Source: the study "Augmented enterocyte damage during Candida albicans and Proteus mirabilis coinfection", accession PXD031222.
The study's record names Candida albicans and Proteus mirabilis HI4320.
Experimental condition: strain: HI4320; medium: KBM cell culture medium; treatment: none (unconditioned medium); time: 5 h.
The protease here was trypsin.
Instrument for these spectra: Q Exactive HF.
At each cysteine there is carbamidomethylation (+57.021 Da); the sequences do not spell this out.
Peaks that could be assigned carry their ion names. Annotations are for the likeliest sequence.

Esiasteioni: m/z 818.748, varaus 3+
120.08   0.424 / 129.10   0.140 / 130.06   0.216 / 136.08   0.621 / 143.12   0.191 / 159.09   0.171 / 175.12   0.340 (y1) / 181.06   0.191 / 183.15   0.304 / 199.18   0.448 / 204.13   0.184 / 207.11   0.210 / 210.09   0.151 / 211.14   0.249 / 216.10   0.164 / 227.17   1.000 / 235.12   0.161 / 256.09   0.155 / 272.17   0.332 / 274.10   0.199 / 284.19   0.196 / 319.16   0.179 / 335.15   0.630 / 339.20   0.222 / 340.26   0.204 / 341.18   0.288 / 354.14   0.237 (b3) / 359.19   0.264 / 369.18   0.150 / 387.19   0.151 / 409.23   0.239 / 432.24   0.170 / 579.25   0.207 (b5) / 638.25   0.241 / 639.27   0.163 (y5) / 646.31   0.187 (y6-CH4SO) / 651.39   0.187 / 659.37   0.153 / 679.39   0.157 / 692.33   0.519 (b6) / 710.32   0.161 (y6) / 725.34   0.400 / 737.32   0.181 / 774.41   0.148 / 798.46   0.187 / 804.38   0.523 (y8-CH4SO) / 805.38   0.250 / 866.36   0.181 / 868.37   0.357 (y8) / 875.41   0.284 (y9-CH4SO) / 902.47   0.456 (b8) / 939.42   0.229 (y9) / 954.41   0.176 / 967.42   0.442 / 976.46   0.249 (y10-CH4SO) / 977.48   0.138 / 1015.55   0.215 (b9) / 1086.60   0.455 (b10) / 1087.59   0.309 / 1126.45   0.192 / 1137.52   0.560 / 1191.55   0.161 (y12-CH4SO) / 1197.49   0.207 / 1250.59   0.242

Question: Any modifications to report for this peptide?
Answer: Yes, the peptide has oxidation on M21.

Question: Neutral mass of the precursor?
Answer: (m/z − 1.00728) × 3 = 2453.222 Da.

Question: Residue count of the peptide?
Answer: Its length is 23 residues.

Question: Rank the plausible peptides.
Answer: SEHPQLPLIAINTTAGTASEM(ox)TR
ID confidence: 0.99

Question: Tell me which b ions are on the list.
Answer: b3, b5, b6, b8, b9 and b10.

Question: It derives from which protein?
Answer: Probable alcohol dehydrogenase (PMI0657, B4ESZ6, Proteus mirabilis), residues 126 to 148.

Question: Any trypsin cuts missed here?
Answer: Count: 0.

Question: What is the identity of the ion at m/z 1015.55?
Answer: The ion b9 accounts for m/z 1015.55: the first 9 residues (SEHPQLPLI), charge 1+.